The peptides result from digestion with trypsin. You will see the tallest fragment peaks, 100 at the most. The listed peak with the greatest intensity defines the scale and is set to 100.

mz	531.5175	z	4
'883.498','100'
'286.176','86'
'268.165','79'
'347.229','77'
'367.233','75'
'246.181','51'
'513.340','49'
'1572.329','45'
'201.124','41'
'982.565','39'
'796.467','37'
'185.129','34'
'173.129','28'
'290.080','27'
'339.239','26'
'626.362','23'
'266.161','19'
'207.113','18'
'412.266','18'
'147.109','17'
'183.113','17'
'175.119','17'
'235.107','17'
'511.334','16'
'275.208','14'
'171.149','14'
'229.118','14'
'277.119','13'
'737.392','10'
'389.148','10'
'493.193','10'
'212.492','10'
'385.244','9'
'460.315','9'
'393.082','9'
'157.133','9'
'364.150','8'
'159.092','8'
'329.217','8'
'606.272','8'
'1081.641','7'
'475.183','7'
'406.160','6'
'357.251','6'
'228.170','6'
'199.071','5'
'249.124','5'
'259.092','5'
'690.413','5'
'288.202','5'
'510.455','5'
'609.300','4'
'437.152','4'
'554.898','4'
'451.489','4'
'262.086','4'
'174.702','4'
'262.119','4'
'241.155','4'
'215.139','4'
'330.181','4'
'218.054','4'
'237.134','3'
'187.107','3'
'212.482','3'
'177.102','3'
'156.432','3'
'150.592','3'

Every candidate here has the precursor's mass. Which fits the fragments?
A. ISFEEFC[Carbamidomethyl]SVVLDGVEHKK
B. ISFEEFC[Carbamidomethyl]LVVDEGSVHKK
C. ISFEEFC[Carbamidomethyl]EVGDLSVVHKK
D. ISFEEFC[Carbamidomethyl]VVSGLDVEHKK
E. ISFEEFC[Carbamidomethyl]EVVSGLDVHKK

E, that is, ISFEEFC[Carbamidomethyl]EVVSGLDVHKK.

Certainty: almost certain
Fragment matches: 883.498 y8 | 286.176 int VVS | 268.165 int VVS-H2O | 201.124 b2 | 982.565 y9 | 796.467 y7 | 173.129 a2 | 626.362 y5 | 266.161 y7^3 | 412.266 y3 | 183.113 b2-H2O | 511.334 y4 | 275.208 y2 | 389.148 int C[Carbamidomethyl]EV | 493.193 int SFEE | 364.150 int SFE | 606.272 b5 | 1081.641 y10 | 406.160 int FEE | 437.152 int EFC[Carbamidomethyl] | 330.181 b3-H2O